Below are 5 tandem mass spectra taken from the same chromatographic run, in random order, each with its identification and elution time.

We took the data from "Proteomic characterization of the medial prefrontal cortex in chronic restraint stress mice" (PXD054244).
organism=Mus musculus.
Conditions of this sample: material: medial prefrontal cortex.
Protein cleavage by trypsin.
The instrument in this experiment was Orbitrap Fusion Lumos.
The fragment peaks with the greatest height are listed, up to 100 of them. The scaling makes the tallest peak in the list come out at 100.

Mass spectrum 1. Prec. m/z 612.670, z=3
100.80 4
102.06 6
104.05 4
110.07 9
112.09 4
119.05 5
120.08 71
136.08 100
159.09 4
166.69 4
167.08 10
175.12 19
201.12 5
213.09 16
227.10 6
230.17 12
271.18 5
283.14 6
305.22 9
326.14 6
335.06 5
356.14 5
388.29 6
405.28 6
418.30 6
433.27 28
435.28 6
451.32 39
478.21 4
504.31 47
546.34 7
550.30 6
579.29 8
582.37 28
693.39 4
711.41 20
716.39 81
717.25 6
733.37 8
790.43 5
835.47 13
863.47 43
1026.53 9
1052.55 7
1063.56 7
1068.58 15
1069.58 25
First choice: (tmtpro)-QAPDFYVEMK(tmtpro)
Estimated probability: 99%
Peaks accounted for: imm(E) at 102.06, imm(M) at 104.05, imm(F) at 120.08, imm(Y) at 136.08, PD internal at 213.09, cleaved tag at 305.22, a1 at 405.28, b1 at 433.27, y1 at 451.32, b2 at 504.31, y2 at 582.37, y3-H2O at 693.39, y3 at 711.41, b4 at 716.39, a5 at 835.47, b5 at 863.47, b6 at 1026.53
tR = 43.4 min

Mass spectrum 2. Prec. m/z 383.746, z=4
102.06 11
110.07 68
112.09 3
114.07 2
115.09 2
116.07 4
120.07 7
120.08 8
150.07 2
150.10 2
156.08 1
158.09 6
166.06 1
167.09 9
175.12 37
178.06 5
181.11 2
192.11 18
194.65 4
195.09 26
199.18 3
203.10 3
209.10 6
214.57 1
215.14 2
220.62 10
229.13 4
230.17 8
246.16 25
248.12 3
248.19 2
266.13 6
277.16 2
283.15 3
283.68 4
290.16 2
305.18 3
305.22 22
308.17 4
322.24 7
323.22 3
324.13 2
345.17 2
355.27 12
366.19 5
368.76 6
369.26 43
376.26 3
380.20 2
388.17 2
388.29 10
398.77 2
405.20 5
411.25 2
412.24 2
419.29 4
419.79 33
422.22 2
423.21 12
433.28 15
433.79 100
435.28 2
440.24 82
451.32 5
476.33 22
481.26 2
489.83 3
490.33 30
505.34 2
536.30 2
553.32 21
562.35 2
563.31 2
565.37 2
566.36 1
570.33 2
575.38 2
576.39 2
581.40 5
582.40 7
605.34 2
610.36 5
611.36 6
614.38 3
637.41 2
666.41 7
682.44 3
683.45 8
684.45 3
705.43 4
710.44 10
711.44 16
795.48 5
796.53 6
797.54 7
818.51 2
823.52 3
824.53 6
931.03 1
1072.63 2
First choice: (tmtpro)-K(tmtpro)ELIGHAR
Estimated probability: 99%
Peaks accounted for: imm(E) at 102.06, imm(H) at 110.07, imm(R-NH3) at 112.09, y1-NH3 at 158.09, GH-CO internal at 167.09, y1 at 175.12, HA-CO internal at 181.11, y3 2+ at 192.11, GH internal at 195.09, HA internal at 209.10, y4 2+ at 220.62, y2-NH3 at 229.13, y2 at 246.16, GHA internal at 266.13, y5 2+ at 277.16, cleaved tag at 305.22, IGH internal at 308.17, y3-NH3 at 366.19, b1 2+ at 369.26, y4-NH3 at 423.21, b2 2+ at 433.79, y4 at 440.24, b3 2+ at 490.33, y5-NH3 at 536.30, y5 at 553.32, b5 2+ at 575.38, y6 at 666.41
tR = 22.2 min

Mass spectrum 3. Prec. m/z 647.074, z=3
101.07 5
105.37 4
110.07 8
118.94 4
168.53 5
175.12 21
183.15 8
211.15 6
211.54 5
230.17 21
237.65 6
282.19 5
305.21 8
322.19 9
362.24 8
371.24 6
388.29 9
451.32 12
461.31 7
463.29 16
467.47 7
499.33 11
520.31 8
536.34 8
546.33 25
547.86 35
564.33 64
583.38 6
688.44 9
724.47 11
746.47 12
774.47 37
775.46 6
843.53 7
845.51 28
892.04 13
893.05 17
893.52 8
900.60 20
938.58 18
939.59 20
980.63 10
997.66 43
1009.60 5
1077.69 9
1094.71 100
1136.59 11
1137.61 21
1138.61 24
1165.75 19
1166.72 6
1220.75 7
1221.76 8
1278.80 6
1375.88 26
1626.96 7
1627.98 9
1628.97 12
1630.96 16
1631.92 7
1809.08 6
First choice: (tmtpro)-GTTPLAPPPK(tmtpro)PVR
Estimated probability: 99%
Peaks accounted for: y1 at 175.12, PLA internal at 282.19, cleaved tag at 305.21, b1 at 362.24, y3 at 371.24, b2 at 463.29, y6 2+ at 499.33, a3 at 536.34, b3-H2O at 546.33, y7 2+ at 547.86, b3 at 564.33, y8 2+ at 583.38, y10 2+ at 688.44, PPPK(tmtpro) internal at 724.47, b5 at 774.47, b6 at 845.51, y5 at 900.60, y6-NH3 at 980.63, y6 at 997.66, y7-NH3 at 1077.69, y7 at 1094.71, y8 at 1165.75, y10 at 1375.88
tR = 27.3 min

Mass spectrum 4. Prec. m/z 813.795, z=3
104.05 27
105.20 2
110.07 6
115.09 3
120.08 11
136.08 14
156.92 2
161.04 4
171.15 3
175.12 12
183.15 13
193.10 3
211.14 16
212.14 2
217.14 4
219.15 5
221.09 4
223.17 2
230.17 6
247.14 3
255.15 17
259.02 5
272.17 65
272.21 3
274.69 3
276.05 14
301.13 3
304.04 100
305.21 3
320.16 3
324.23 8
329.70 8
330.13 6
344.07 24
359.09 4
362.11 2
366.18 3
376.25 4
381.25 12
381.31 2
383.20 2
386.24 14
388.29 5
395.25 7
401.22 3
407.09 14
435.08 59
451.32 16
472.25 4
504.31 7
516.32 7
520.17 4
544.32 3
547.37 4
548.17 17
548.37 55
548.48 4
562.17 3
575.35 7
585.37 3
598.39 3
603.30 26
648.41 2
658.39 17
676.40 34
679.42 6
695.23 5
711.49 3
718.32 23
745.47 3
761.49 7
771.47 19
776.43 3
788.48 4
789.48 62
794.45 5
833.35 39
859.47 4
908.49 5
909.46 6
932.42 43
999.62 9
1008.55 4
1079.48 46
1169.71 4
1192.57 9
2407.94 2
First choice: (tmtpro)-AQATIPLLGYVVDDMPK(tmtpro)
Estimated probability: 90%
Peaks accounted for: imm(M) at 104.05, imm(Y) at 136.08, y2 2+ at 274.69, cleaved tag at 305.21, GYV internal at 320.16, IPL internal at 324.23, VDD internal at 330.13, b1 at 376.25, PLLG internal at 381.25, y1 at 451.32, b2 at 504.31, PLLGY internal at 544.32, y2 at 548.37, b3 at 575.35, b4-H2O at 658.39, b4 at 676.40, y3 at 679.42, a5 at 761.49, b5-H2O at 771.47, y4-H2O at 776.43, b5 at 789.48, y4 at 794.45, y5 at 909.46, b7 at 999.62, y6 at 1008.55, b9 at 1169.71
tR = 58.6 min

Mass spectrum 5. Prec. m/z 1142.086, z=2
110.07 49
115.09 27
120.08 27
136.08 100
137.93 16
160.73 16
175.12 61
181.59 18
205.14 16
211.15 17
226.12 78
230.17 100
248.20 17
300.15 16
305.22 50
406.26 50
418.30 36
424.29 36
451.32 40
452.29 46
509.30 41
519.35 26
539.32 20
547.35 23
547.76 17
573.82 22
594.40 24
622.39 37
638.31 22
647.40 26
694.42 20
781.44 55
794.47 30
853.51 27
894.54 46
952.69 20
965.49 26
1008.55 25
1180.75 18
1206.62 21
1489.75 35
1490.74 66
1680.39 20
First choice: (tmtpro)-FGIGDGNLQYYLYNWR
Estimated probability: 99%
Peaks accounted for: imm(F) at 120.08, imm(Y) at 136.08, y1 at 175.12, cleaved tag at 305.22, a1 at 424.29, b1 at 452.29, b2 at 509.30, a3 at 594.40, b3 at 622.39, y4 at 638.31, b7 at 965.49, b9 at 1206.62, y11 at 1489.75
tR = 58.2 min